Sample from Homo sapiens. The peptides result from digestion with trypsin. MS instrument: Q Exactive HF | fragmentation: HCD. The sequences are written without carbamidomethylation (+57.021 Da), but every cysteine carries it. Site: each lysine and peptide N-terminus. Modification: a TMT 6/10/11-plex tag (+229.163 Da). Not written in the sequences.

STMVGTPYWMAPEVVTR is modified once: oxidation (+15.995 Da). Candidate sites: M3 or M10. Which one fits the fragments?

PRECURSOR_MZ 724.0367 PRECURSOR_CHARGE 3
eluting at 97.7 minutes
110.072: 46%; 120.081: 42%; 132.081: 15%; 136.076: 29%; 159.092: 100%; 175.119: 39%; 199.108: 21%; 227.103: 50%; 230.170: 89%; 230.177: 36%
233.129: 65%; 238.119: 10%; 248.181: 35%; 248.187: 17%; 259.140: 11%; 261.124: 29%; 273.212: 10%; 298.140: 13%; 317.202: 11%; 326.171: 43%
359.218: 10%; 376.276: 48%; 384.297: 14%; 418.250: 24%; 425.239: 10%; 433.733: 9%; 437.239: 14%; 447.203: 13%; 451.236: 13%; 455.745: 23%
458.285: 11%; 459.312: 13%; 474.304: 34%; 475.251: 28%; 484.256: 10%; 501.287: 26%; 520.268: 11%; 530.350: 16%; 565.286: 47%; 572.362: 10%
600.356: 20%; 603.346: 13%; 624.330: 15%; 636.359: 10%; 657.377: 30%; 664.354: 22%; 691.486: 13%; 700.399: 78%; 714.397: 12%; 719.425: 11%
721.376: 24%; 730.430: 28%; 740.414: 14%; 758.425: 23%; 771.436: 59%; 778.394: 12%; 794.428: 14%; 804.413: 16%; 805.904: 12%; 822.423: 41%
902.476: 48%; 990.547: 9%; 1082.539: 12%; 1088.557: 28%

Looking at b3 at 565.286, b6 at 822.423 and y8 at 902.476, the match is with M3, not with M10. Modification site M3, peptide STM(ox)VGTPYWMAPEVVTR.

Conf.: very strong
Peak labels: y1 (175.119), y4 (474.304), y5 (603.346), y6 (700.399), y7 (771.436), y8 (902.476), y9 (1088.557), b1 (317.202), b2 (418.250), b3 (565.286), b4 (664.354), b5 (721.376), b6 (822.423), b8 (1082.539), y2-NH3 (259.140), b3-CH4SO (501.287), b4-CH4SO (600.356), b5-CH4SO (657.377), b6-CH4SO (758.425), b6-H2O (804.413), a4 (636.359), a6 (794.428), APE internal (298.140), PEV internal (326.171), PEVV internal (425.239), PYW internal (447.203), imm(Y) (136.076), imm(W) (159.092), intact tag (230.170)